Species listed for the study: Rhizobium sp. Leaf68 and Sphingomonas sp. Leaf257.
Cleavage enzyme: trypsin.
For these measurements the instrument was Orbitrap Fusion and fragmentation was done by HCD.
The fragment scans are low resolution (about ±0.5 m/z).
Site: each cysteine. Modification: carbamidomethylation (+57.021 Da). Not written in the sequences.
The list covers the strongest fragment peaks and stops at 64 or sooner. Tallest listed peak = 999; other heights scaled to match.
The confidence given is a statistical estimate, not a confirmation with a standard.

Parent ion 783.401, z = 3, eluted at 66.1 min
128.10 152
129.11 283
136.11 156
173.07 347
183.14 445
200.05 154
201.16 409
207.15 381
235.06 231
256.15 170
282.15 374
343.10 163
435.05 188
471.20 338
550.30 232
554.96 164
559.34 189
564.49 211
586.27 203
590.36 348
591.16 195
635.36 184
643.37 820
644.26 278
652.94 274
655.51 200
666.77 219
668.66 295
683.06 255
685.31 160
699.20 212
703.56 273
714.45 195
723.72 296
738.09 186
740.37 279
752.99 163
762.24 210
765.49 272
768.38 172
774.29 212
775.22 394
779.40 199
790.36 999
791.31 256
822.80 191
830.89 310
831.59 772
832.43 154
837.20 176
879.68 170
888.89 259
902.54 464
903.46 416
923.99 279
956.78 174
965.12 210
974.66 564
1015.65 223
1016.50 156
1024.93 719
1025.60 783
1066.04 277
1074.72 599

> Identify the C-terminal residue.
Arginine, i.e. R.

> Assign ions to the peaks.
- y3 +APR, 343.10
- y4 +Q, 471.20
- y5 +D, 586.27
- y6 +G, 643.37
- y7 +F, 790.36
- y8 +L, 903.46
- y14++, 738.09
- y16++ +GE, 830.89
- y17++ +D, 888.89
- y18++ +A, 923.99
- y19++ +T, 974.66
- y20++ +T, 1024.93
- y21++ +V, 1074.72
- b2 +VT, 201.16
- b11++, 559.34
- b2-H2O, 183.14
- b3-H2O, 282.15
- b11-H2O++, 550.30
- b13-H2O++, 635.36
- b15-H2O++, 714.45
- a2, 173.07
- y6 isotope, 644.26
- y7 isotope, 791.31

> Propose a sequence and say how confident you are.
VTVTTADGERSVAGTLFGDQAPR
Certainty: confident, 99%

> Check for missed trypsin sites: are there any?
Missed sites: 1, after R10.

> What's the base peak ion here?
m/z 790.36 = y7; the last 7 residues (FGDQAPR), charge 1+.

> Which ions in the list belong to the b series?
b2 and b11.